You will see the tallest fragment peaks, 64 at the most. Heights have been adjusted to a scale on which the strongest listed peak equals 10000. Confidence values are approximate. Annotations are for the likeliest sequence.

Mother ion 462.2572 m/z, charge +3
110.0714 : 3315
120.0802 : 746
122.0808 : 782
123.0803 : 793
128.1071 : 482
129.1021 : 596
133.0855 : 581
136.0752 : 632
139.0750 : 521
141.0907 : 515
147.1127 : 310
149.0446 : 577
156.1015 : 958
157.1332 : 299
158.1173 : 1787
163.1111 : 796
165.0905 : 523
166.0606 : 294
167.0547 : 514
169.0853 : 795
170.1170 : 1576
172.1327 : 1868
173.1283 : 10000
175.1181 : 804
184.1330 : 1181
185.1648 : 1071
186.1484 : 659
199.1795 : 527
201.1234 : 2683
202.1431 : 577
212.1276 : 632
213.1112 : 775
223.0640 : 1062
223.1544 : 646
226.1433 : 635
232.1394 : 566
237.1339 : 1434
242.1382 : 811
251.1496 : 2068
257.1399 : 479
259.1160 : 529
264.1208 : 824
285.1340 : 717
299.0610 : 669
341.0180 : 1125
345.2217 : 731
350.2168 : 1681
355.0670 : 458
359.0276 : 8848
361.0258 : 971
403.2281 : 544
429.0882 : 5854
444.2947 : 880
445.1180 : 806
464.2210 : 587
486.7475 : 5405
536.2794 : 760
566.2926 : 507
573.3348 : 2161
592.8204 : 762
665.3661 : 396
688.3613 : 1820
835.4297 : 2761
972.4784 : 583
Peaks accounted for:
- y1 +R, 175.1181
- y2 +G, 232.1394
- y3 +I, 345.2217
- y4 +V, 444.2947
- y5 +E, 573.3348
- y6 +N(+0.98), 688.3613
- y7 +F, 835.4297
- y8 +H, 972.4784
- y8 2+, 486.7475
- y9 2+ +V, 536.2794
- y10 2+ +I, 592.8204
- b2 +SL, 201.1234
- a2, 173.1283
- int IVH, 350.2168
- Imm-H, 110.0714
- Imm-F, 120.0802
Interpretation: SLIVHFN(+0.98)EVIGR (0.99)
Modifications: deamidation on N7; Chemical formula: C63H101N17O18; Monoisotopic mass: 1383.7510 Da; Error: -0.9 ppm; Bond coverage: 10 of 11; Source protein: Hepatocyte growth factor receptor (MET, P08581); Residues: 1075-1086; Taxon: Homo sapiens; Neutral mass: 1383.750 Da

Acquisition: Material from Homo sapiens was analysed. Fragmented using HCD.